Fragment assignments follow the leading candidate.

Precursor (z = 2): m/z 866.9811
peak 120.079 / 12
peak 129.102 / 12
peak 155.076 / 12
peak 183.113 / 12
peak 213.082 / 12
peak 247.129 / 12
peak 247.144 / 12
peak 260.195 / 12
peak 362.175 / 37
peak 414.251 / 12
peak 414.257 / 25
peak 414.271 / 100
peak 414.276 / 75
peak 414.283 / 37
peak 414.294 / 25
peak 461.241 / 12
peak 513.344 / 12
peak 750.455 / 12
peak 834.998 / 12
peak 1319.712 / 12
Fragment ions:
260.195  y2 +IK
414.271  y4 +PG
513.344  y5 +V
247.144  b2 +FV
362.175  b3 +D
461.241  b4 +V
129.102  y1-H2O
120.079  immonium F
Potential peptides: {"FVDVM(ox)KEQNIVPGIK": 0.90}
Elemental formula: C78H129N19O23S; Calculated monoisotopic mass: 1731.9229 Da; Error: +14.2 ppm; Explained intensity: 45%; Bond coverage: 6 of 14; Protein match: Fructose-bisphosphate aldolase 1, chloroplastic (ALDCHL, Q42690); Residues: 111-125; Observed mass: 1731.948 Da; Order not fixed by the main ion series: F1-V2, M5-I10, P12-G13, I14-K15

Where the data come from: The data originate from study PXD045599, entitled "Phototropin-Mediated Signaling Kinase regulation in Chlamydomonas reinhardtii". The sample analysed here came from Chlamydomonas reinhardtii. Phosphoproteomics of Chlamydomonas reinhardtii wild type and phototropin mutant cells to find kinases in the phototropin signaling pathway. Cells were dark acclimated and then exposed to blue light. Digestion enzyme: trypsin. Tandem mass spectra were obtained on TripleTOF 5600.